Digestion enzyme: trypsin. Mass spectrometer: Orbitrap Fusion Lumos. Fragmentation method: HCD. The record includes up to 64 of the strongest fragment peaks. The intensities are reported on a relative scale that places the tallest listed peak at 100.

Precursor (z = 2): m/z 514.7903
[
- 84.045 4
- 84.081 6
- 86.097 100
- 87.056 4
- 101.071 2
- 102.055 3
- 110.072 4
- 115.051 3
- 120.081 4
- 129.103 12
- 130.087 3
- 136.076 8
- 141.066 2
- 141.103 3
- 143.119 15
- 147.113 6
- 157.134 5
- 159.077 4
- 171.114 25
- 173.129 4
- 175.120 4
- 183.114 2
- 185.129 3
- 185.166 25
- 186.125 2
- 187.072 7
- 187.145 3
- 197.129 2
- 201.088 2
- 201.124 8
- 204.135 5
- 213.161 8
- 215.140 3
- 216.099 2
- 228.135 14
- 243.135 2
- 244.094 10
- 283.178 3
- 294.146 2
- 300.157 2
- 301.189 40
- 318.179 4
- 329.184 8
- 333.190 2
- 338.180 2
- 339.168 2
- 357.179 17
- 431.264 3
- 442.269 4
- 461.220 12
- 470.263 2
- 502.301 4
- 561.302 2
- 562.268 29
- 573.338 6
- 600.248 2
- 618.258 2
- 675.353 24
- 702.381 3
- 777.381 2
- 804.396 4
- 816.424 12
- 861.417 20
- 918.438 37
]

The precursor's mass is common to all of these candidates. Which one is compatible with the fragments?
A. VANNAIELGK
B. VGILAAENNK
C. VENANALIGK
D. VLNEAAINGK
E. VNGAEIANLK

D, sequence VLNEAAINGK. Ion types: b and y; matched: 3 for A, 1 for B, 2 for C, 9 for D and 1 for E.

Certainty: 99%
Peak identities: y1 = 147.113; y2 = 204.135; y3 = 318.179; y4 = 431.264; y5 = 502.301; y6 = 573.338; y7 = 702.381; y8 = 816.424; b2 = 213.161; y1-H2O = 129.103; y1-NH3 = 130.087; y2-H2O = 186.125; a2 = 185.166; internal LNE-H2O = 339.168; internal LNE = 357.179; E-H2O immonium = 84.045; K-NH3 immonium = 84.081; L/I immonium = 86.097; N immonium = 87.056; E immonium = 102.055